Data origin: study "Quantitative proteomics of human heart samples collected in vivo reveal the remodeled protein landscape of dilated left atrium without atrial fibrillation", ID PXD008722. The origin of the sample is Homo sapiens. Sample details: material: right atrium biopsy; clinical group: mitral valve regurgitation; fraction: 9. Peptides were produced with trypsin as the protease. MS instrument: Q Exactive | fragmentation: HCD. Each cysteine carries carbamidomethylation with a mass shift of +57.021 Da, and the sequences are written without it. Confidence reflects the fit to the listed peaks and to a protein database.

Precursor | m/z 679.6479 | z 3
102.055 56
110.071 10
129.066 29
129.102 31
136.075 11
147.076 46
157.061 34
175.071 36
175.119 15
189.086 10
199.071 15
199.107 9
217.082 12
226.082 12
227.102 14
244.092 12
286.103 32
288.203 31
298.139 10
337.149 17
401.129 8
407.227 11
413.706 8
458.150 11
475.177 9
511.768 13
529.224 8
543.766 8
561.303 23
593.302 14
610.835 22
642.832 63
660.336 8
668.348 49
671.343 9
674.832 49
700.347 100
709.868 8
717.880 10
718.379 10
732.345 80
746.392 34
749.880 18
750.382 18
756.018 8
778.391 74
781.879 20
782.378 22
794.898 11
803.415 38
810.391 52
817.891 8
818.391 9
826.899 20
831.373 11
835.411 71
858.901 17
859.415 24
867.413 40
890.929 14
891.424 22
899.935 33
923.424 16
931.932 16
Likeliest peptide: SSENGVDYVIM(ox)GM(ox)PHRGR (confidence 99%)
Modified residues: oxidation on M11 and oxidation on M13
Elemental formula: C83H133N27O29S2
Calculated monoisotopic mass: 2035.9204 Da
Share of listed intensity explained: 66%
Cleavages seen: 10 of 17
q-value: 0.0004
Organism: Homo sapiens
Fragment ions: 700.347 y12-CH4SO++, 732.345 y12++, 778.391 y14-CH4SO++, 835.411 y15-CH4SO++, 642.832 y11-CH4SO++, 102.055 imm(E), 810.391 y14++, 674.832 y11++, 147.076 a2, 867.413 y15++, 175.071 b2, 157.061 b2-H2O, 899.935 y16-CH4SO++, 286.103 b3-H2O, 561.303 y10-CH4SO++, 782.378 y13++ M+1, 781.879 y13++, 750.382 y13-CH4SO++ M+1, 749.880 y13-CH4SO++, 858.901 y15-NH3++, 923.424 y16-NH3++, 931.932 y16++, 175.119 y1, 593.302 y10++, 511.768 y9-CH4SO++, 458.150 b5-NH3, 136.075 imm(Y), 110.071 imm(H), 475.177 b5, 543.766 y9++, 401.129 b4-NH3, 413.706 y7++